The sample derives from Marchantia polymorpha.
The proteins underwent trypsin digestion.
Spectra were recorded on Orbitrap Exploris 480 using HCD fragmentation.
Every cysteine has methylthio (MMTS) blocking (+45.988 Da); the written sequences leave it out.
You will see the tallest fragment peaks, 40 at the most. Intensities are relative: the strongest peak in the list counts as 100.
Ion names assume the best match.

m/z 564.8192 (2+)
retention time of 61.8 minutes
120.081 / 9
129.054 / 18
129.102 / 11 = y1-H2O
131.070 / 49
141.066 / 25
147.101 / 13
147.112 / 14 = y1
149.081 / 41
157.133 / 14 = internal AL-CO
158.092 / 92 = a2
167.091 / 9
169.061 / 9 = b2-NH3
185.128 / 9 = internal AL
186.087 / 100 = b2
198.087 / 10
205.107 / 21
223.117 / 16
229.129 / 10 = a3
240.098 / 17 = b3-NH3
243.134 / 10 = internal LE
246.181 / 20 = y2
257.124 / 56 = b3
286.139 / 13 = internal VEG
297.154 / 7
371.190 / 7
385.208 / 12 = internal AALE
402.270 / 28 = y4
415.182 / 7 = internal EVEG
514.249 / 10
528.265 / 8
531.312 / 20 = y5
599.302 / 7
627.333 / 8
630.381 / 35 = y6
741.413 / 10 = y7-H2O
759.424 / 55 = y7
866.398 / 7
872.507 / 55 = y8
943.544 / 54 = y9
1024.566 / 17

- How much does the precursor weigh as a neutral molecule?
  The expression (m/z − 1.00728) × 2 evaluates to 1127.624 Da.

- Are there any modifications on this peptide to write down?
  No reportable modification.

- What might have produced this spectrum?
  #1 NAALEVEGVVK (confidence 90%)

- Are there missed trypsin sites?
  None.